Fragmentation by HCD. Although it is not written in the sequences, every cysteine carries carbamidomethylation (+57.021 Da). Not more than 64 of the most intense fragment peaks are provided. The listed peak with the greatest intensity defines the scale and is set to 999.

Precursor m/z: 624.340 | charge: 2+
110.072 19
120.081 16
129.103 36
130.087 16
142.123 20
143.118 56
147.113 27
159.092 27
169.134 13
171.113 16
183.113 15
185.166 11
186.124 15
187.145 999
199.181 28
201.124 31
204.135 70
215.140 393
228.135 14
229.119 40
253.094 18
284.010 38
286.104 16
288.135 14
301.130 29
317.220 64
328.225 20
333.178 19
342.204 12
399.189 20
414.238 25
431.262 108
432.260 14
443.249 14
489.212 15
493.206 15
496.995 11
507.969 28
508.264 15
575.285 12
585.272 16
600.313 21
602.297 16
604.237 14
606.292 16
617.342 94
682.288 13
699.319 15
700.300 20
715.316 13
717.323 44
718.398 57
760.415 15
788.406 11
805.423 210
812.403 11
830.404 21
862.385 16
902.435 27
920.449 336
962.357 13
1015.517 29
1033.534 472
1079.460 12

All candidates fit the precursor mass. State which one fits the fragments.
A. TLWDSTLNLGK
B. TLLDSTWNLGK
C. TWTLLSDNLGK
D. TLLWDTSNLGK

B: TLLDSTWNLGK. For the b and y ions, the match counts are 6 for A, 12 for B, 5 for C and 8 for D.

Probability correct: 99%
Annotation: 129.103 -> y1-H2O, 130.087 -> y1-NH3, 143.118 -> int. LG-CO, 147.113 -> y1, 159.092 -> imm W, 171.113 -> int. LG, 186.124 -> y2-H2O, 187.145 -> a2, 201.124 -> int. LD-CO, 204.135 -> y2, 215.140 -> b2, 228.135 -> int. NL, 229.119 -> int. LD, 288.135 -> int. TW, 301.130 -> int. WN, 317.220 -> y3, 328.225 -> b3, 342.204 -> int. LLD, 414.238 -> y4-NH3, 431.262 -> y4, 443.249 -> b4, 489.212 -> int. STWN, 508.264 -> y9-H2O++, 600.313 -> y5-NH3, 617.342 -> y5, 718.398 -> y6, 805.423 -> y7, 902.435 -> y8-H2O, 920.449 -> y8, 1015.517 -> y9-H2O, 1033.534 -> y9